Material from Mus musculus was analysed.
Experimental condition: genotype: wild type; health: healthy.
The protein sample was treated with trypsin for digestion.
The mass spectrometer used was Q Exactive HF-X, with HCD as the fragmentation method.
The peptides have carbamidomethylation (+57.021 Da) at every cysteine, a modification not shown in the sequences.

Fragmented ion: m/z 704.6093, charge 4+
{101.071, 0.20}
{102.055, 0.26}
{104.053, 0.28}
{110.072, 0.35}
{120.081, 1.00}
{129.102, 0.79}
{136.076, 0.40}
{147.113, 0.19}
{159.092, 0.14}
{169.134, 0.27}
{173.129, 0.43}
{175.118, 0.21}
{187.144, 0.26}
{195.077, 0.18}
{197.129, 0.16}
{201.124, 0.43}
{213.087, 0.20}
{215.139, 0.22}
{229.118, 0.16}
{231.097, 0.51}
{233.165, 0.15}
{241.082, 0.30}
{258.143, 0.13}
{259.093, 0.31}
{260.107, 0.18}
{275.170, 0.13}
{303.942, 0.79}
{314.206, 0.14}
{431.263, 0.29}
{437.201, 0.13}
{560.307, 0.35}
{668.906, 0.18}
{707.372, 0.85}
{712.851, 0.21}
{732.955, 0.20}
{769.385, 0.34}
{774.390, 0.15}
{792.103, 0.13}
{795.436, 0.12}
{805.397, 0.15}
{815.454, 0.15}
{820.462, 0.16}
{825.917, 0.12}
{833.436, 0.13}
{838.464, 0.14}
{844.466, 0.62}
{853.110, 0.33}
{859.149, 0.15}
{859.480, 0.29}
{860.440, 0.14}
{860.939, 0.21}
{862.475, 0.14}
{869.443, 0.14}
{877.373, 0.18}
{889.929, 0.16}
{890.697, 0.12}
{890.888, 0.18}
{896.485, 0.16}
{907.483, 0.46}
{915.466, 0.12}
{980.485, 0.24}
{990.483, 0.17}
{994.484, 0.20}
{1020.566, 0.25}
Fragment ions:
147.113 y1
275.170 y2
431.263 y4
560.307 y5
707.372 y6
820.462 y7
907.483 y8
1020.566 y9
853.110 y23+++
259.093 b2
129.102 y1-H2O
258.143 y2-NH3
241.082 b2-H2O
437.201 b4-H2O
889.929 b16-NH3++
102.055 a1
231.097 a2
314.206 int. SIL
101.071 immonium Q
110.072 immonium H
120.081 immonium F
Best hit: EEPVENGEDKFAHSILLSIFEGVQK
Confidence: 0.90
Lower-ranked matches: none close
Explained intensity: 43%
Backbone bonds with an ion: 9 of 24
Taxon: Mus musculus
Precursor neutral mass: 2814.408 Da